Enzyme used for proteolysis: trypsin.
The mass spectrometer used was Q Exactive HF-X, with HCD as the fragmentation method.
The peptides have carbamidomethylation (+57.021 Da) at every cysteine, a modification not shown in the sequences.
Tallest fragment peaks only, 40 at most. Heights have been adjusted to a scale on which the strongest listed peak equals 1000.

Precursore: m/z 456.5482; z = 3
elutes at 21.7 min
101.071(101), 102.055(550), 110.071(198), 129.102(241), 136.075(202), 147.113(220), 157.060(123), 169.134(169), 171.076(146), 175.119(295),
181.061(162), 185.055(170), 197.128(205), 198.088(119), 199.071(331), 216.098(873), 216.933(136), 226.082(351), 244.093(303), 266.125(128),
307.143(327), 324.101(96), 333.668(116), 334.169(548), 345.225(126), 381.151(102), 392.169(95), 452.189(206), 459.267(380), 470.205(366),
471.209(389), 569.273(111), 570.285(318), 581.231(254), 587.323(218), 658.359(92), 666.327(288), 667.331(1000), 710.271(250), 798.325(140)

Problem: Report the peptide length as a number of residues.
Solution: It contains 12 residues.

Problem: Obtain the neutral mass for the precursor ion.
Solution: Evaluating 3 × (m/z − 1.00728) gives 1366.623 Da.

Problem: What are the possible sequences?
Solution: HQDAEEAQNAVR (confidence 99%)

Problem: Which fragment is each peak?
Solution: {"101.071": "imm Q", "102.055": "imm E", "110.071": "imm H", "175.119": "y1", "266.125": "b2", "345.225": "y3", "381.151": "b3", "452.189": "b4", "459.267": "y4", "581.231": "b5", "587.323": "y5", "658.359": "y6", "710.271": "b6"}

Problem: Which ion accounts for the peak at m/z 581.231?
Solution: The annotation at m/z 581.231 is b5, which stands for the first 5 residues (HQDAE), charge 1+.

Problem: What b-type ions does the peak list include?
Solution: b2, b3, b4, b5 and b6.

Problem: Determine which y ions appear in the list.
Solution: y1, y3, y4, y5 and y6.